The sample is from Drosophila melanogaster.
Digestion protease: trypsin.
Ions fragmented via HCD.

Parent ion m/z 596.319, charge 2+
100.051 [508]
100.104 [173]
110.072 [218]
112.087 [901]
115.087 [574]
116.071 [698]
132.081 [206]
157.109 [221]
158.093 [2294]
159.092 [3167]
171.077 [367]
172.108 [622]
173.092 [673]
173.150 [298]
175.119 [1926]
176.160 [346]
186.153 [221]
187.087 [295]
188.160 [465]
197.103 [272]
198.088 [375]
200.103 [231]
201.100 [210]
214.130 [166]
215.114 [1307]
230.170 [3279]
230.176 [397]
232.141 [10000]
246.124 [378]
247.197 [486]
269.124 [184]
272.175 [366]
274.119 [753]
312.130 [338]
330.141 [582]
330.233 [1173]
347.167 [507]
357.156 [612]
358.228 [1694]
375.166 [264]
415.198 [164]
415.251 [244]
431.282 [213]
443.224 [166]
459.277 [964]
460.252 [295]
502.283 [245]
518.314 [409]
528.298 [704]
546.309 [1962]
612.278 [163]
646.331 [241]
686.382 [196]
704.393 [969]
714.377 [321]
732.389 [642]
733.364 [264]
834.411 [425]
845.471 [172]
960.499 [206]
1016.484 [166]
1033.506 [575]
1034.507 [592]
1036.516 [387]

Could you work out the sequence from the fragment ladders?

Precursor m/z = 596.319, charge = 2+, neutral mass = 1190.623 Da.

The y-ion series, read from the C-terminus, with a start of 19.018 (water plus a proton):
y1 175.119: +156.101 = R
y2 232.141: +57.022 = G
y3 347.167: +115.026 = D
y4 460.252: +113.085 = L/I
y5 646.331: +186.079 = W
y6 733.364: +87.033 = S
y7 834.411: +101.047 = T
The gap from the last y ion to the whole peptide (MH+) is 357.22, which corresponds to Q with the terminal +229.16

b series from the N-terminal end, starting value H+ (1.007):
b1 358.228: +357.221 = Q with the terminal +229.16
b2 459.277: +101.049 = T
b3 546.309: +87.032 = S
b4 732.389: +186.080 = W
b5 845.471: +113.082 = L/I
b6 960.499: +115.028 = D
Last b ion to whole peptide (MH+, less water): 213.12 = possibly G + R, or N + V

Sequence matched: [+229.1629]-QTSWLDGR (theoretical mass 1190.625 Da). These steps cannot tell L from I.

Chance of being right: 0.99
Peak annotations:
232.141 → y2
230.170 → whole tag
159.092 → immonium W
158.093 → y1-NH3
546.309 → b3
175.119 → y1
358.228 → b1
215.114 → y2-NH3
330.233 → a1
704.393 → a4
459.277 → b2
112.087 → immonium R-NH3
274.119 → internal SW
528.298 → b3-H2O
732.389 → b4
357.156 → internal TSW-H2O
330.141 → y3-NH3
347.167 → y3
834.411 → y7
518.314 → a3
246.124 → internal SW-CO
714.377 → b4-H2O
460.252 → y4
733.364 → y6
375.166 → internal TSW
646.331 → y5
157.109 → y1-H2O
431.282 → a2
960.499 → b6
845.471 → b5
443.224 → y4-NH3
214.130 → y2-H2O
415.198 → internal WLD